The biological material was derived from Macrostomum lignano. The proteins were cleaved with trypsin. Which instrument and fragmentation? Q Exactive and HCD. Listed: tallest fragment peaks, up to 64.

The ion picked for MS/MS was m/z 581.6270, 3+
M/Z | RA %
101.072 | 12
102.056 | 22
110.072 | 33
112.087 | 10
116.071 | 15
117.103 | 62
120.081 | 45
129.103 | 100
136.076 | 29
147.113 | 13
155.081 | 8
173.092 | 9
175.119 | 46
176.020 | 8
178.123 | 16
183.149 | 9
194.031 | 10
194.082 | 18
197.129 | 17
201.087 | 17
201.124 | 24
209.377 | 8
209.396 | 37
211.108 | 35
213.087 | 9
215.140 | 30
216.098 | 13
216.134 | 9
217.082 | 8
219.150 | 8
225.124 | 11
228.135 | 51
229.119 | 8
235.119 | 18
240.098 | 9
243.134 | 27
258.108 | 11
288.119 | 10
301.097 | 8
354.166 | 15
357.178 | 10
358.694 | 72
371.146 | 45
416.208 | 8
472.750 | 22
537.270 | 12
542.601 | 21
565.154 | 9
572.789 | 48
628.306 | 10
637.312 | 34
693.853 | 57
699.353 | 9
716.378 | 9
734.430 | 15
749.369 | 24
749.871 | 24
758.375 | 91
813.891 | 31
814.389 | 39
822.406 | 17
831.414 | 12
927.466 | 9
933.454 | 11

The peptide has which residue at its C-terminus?
Arginine, R.

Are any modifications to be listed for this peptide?
No, none to report.

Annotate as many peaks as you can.
ion	m/z
y1	175.119
y5	716.378
y5(2+)	358.694
y6	831.414
y6(2+)	416.208
y7(2+)	472.750
y8(2+)	537.270
y9(2+)	572.789
y10(2+)	637.312
y11(2+)	693.853
y12(2+)	758.375
y13(2+)	822.406
b2	228.135
b3	357.178
y5-NH3	699.353
y6-NH3	814.389
y7-NH3	927.466
y10-H2O(2+)	628.306
y12-H2O(2+)	749.369
y13-NH3(2+)	813.891
b2-NH3	211.108
int. EA-CO	173.092
int. EA	201.087
int. LD-CO	201.124
int. EL-CO	215.140
int. EL-H2O	225.124
int. LD	229.119
int. QE-H2O	240.098
int. EL	243.134
int. QE	258.108
imm(Q)	101.072
imm(E)	102.056
imm(R-NH3)	112.087
y12-H2O(2+)+i	749.871

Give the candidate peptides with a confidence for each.
1. VQELEAELDQEQRR 0.99

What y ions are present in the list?
y1, y5, y6, y7, y8, y9, y10, y11, y12 and y13.

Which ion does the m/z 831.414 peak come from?
The peak at m/z 831.414 is y6: the last 6 residues (DQEQRR), charge 1+.

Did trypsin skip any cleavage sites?
Missed cleavages: 1; C-terminal to R13.